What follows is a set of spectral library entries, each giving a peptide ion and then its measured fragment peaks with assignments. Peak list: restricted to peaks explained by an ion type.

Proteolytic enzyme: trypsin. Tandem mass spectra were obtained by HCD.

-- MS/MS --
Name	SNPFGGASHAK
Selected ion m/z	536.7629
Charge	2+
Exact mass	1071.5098
| m/e | rel. int. [%] | assignment |
| :--- | :--- | :--- |
| 84.082 | 16.0 | imm. K-NH3 |
| 87.056 | 5.2 | imm. N |
| 110.072 | 100.0 | imm. H |
| 115.051 | 17.2 | internal-GG |
| 120.081 | 11.2 | imm. F |
| 129.103 | 22.3 | y1-H2O |
| 130.087 | 12.6 | y1-NH3 |
| 147.113 | 26.1 | y1 |
| 174.088 | 9.1 | a2 |
| 181.109 | 26.9 | internal-HA-CO |
| 185.056 | 17.2 | b2-NH3 |
| 202.082 | 51.3 | b2 |
| 209.104 | 59.3 | internal-HA |
| 217.134 | 75.1 | internal-PF-CO |
| 218.151 | 7.2 | y2 |
| 245.128 | 20.3 | internal-PF |
| 282.108 | 6.2 | b3-NH3 |
| 296.135 | 4.1 | internal-ASH |
| 299.135 | 5.1 | b3 |
| 302.150 | 5.1 | internal-PFG |
| 355.210 | 10.6 | y3 |
| 436.225 | 69.0 | y9²⁺ |
| 442.241 | 7.7 | y4 |
| 527.757 | 7.1 | prec-H2O²⁺ |
| 570.303 | 12.5 | y6 |
| 609.308 | 5.5 | y7-H2O |
| 627.322 | 88.9 | y7 |
| 774.389 | 44.2 | y8 |
| 871.443 | 34.1 | y9 |
Estimated probability: 0.99

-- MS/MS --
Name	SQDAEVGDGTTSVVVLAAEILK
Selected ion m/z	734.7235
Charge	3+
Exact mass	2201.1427
| m/e | rel. int. [%] | assignment |
| :--- | :--- | :--- |
| 171.149 | 19.6 | internal-VV-CO |
| 185.129 | 10.2 | internal-LA |
| 187.072 | 8.6 | internal-DA |
| 187.108 | 9.8 | internal-SV |
| 187.145 | 14.6 | y3²⁺ |
| 199.071 | 7.9 | b2-NH3 |
| 199.145 | 15.4 | internal-VV |
| 201.087 | 17.2 | internal-AE |
| 216.098 | 48.5 | b2 |
| 242.187 | 7.9 | y2-H2O |
| 256.166 | 8.2 | internal-LAA |
| 260.197 | 29.9 | y2 |
| 272.124 | 29.2 | internal-VGD |
| 314.099 | 10.4 | b3-NH3 |
| 314.172 | 15.4 | internal-AEI |
| 316.114 | 22.0 | internal-DAE |
| 331.125 | 49.4 | b3 |
| 373.282 | 25.1 | y3 |
| 385.137 | 8.0 | b4-NH3 |
| 385.209 | 36.6 | internal-LAAE |
| 402.160 | 20.4 | b4 |
| 415.181 | 10.1 | internal-DAEV |
| 502.325 | 25.4 | y4 |
| 531.206 | 37.7 | b5 |
| 573.362 | 37.7 | y5 |
| 602.278 | 9.0 | a6 |
| 612.261 | 10.1 | b6-H2O |
| 613.248 | 9.3 | b6-NH3 |
| 630.271 | 36.0 | b6 |
| 644.398 | 98.5 | y6 |
| 757.482 | 94.0 | y7 |
| 802.328 | 8.8 | b8 |
| 856.553 | 100.0 | y8 |
| 942.389 | 8.1 | b10-H2O |
| 955.622 | 79.9 | y9 |
| 960.395 | 8.6 | b10 |
| 1130.461 | 20.4 | b12-H2O |
| 1141.723 | 17.4 | y11 |
| 1229.522 | 9.8 | b13-H2O |
| 1247.550 | 11.6 | b13 |
Estimated probability: 0.99

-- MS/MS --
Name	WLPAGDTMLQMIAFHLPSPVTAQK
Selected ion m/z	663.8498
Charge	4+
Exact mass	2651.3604
| m/e | rel. int. [%] | assignment |
| :--- | :--- | :--- |
| 223.156 | 5.5 | internal-HL-CO |
| 226.119 | 5.1 | internal-PAG |
| 242.150 | 9.2 | internal-LQ |
| 251.151 | 8.6 | internal-HL |
| 257.161 | 5.2 | y2-H2O |
| 258.145 | 9.2 | y2-NH3 |
| 272.176 | 58.9 | a2 |
| 275.172 | 6.3 | y2 |
| 285.135 | 9.2 | internal-FH |
| 300.171 | 16.4 | b2 |
| 341.146 | 40.9 | internal-PAGD |
| 346.210 | 8.7 | y3 |
| 356.172 | 20.0 | internal-AFH |
| 373.192 | 7.5 | internal-MLQ |
| 398.220 | 7.7 | internal-FHL |
| 442.194 | 11.1 | internal-PAGDT |
| 447.257 | 18.0 | y4 |
| 469.257 | 14.8 | internal-IAFH |
| 539.309 | 6.2 | y10²⁺ |
| 553.299 | 5.2 | internal-PSPVTA |
| 573.231 | 16.5 | internal-PAGDTM |
| 643.379 | 24.1 | y6 |
| 648.360 | 6.6 | y12²⁺ |
| 704.903 | 11.4 | y13²⁺ |
| 713.382 | 11.6 | y7-NH3 |
| 723.346 | 4.6 | b7-H2O |
| 730.414 | 6.8 | y7 |
| 741.361 | 10.5 | b7 |
| 770.424 | 14.6 | y14²⁺ |
| 809.454 | 5.5 | y8-H2O |
| 825.940 | 12.6 | y15-NH3²⁺ |
| 827.463 | 100.0 | y8 |
| 834.451 | 9.7 | y15²⁺ |
| 854.381 | 4.7 | b8-H2O |
| 872.398 | 14.6 | b8 |
| 890.996 | 7.7 | y16²⁺ |
| 940.549 | 24.0 | y9 |
| 1077.609 | 15.2 | y10 |
| 1224.684 | 4.6 | y11 |
| 1295.719 | 7.6 | y12 |
Estimated probability: 0.99

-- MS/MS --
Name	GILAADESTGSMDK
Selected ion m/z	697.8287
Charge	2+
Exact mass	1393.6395
| m/e | rel. int. [%] | assignment |
| :--- | :--- | :--- |
| 102.056 | 3.0 | imm. E |
| 104.053 | 3.3 | imm. M |
| 115.087 | 5.6 | internal-AA-CO |
| 129.103 | 10.9 | y1-H2O |
| 130.087 | 8.9 | y1-NH3 |
| 143.082 | 4.6 | internal-AA |
| 143.118 | 100.0 | a2 |
| 147.113 | 13.2 | y1 |
| 157.134 | 30.5 | internal-LA-CO |
| 171.113 | 90.6 | b2 |
| 185.129 | 35.2 | internal-LA |
| 187.072 | 6.0 | internal-AD |
| 217.082 | 3.5 | internal-ES |
| 244.130 | 3.0 | y2-H2O |
| 245.077 | 9.4 | internal-DE |
| 256.166 | 5.8 | internal-LAA |
| 258.109 | 7.3 | internal-AAD |
| 262.140 | 20.2 | y2 |
| 266.187 | 3.0 | b3-H2O |
| 284.197 | 74.8 | b3 |
| 327.238 | 7.1 | a4 |
| 355.233 | 14.8 | b4 |
| 371.193 | 5.7 | internal-LAAD |
| 393.181 | 16.9 | y3 |
| 419.172 | 5.0 | y8-NH3²⁺ |
| 480.213 | 15.0 | y4 |
| 519.226 | 4.1 | y5-H2O |
| 537.235 | 31.1 | y5 |
| 638.282 | 19.0 | y6 |
| 707.306 | 3.1 | y7-H2O |
| 725.313 | 40.2 | y7 |
| 836.347 | 8.5 | y8-H2O |
| 854.356 | 28.8 | y8 |
| 951.380 | 3.1 | y9-H2O |
| 969.383 | 49.3 | y9 |
| 1022.404 | 7.4 | y10-H2O |
| 1040.421 | 77.1 | y10 |
| 1093.447 | 5.9 | y11-H2O |
| 1111.457 | 66.4 | y11 |
| 1224.548 | 14.9 | y12 |
Estimated probability: 0.99

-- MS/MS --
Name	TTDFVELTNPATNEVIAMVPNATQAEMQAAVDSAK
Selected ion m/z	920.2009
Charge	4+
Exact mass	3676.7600
| m/e | rel. int. [%] | assignment |
| :--- | :--- | :--- |
| 283.141 | 47.6 | internal-NPA |
| 300.119 | 15.7 | b3-H2O |
| 305.182 | 26.0 | y3 |
| 316.169 | 19.7 | internal-IAM |
| 318.128 | 29.7 | b3 |
| 343.161 | 9.7 | internal-NEV |
| 345.140 | 14.9 | internal-TNE |
| 384.188 | 32.3 | internal-TNPA |
| 415.239 | 13.6 | internal-VIAM |
| 420.210 | 46.6 | y4 |
| 437.203 | 18.1 | a4 |
| 465.198 | 28.7 | b4 |
| 512.245 | 18.7 | internal-PNATQ |
| 513.232 | 42.2 | internal-PATNE |
| 519.279 | 29.9 | y5 |
| 536.274 | 10.9 | a5 |
| 546.255 | 18.6 | b5-H2O |
| 564.268 | 29.0 | b5 |
| 583.284 | 17.4 | internal-PNATQA |
| 590.315 | 46.1 | y6 |
| 612.300 | 20.3 | internal-PATNEV |
| 661.354 | 52.9 | y7 |
| 675.302 | 16.1 | b6-H2O |
| 693.309 | 34.4 | b6 |
| 759.347 | 10.7 | y15-NH3²⁺ |
| 772.386 | 18.0 | y8-NH3 |
| 788.381 | 15.0 | b7-H2O |
| 789.408 | 35.6 | y8 |
| 806.394 | 27.3 | b7 |
| 816.389 | 100.0 | y16²⁺ |
| 865.918 | 16.3 | y17²⁺ |
| 889.431 | 20.0 | b8-H2O |
| 907.441 | 15.9 | b8 |
| 1003.476 | 16.9 | b9-H2O |
| 1021.479 | 18.1 | b9 |
| 1049.491 | 52.0 | y10 |
| 1120.530 | 66.3 | y11 |
| 1231.573 | 13.7 | y12-NH3 |
| 1248.593 | 28.0 | y12 |
| 1349.638 | 27.5 | y13 |
| 1420.677 | 13.7 | y14 |
| 1533.714 | 16.2 | b14 |
| 1534.715 | 20.0 | y15 |
| 1614.760 | 15.3 | b15-H2O |
| 1631.776 | 79.2 | y16 |
Estimated probability: 0.99